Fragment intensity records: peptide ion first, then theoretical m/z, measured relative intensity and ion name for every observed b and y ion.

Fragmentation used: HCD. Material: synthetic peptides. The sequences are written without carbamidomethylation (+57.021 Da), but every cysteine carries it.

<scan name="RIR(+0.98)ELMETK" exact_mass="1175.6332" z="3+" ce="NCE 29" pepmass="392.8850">
<mz>147.1128 248.1605 254.6254 270.1924 377.2031 427.2776 508.2436 510.7733 515.7711 556.3202 621.3276 669.4042 750.3702</mz>
<intensity>28 83 5 18 27 17 100 4 4 43 23 5 5</intensity>
<assignment>"y1" "y2" "y4^2" "b2" "y3" "b3" "y4" "y8^2" "b8^2" "b4" "y5" "b5" "y6"</assignment>
</scan>

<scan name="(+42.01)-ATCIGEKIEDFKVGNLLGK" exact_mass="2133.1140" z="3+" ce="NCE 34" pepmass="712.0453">
<mz>147.1128 204.1343 215.1026 317.2183 375.1333 414.7687 488.2173 488.3029 601.3668 666.8797 700.4352 730.9272 795.4485 823.9592 828.5302 880.5013 915.4604 960.5166 975.5986 1090.6255 1159.5299 1219.6681 1332.7522</mz>
<intensity>40 82 22 34 29 16 14 50 54 8 100 23 12 82 30 44 14 22 17 23 36 20 11</intensity>
<assignment>"y1" "y2" "b2" "y3" "b3" "y8^2" "b4" "y9^2" "y6" "y12^2" "y7" "y13^2" "y14^2" "y15^2" "y8" "y16^2" "b8" "y17^2" "y9" "y10" "b10" "y11" "y12"</assignment>
</scan>

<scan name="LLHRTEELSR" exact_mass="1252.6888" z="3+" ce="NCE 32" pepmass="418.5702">
<mz>175.1190 227.1754 262.1510 375.2350 440.2378 445.7382 504.2776 514.2676 520.3354 570.8096 633.3203 734.3679</mz>
<intensity>11 2 4 6 1 14 6 100 2 44 2 8</intensity>
<assignment>"y1" "b2" "y2" "y3" "b7^2" "y7^2" "y4" "y8^2" "b4" "y9^2" "y5" "y6"</assignment>
</scan>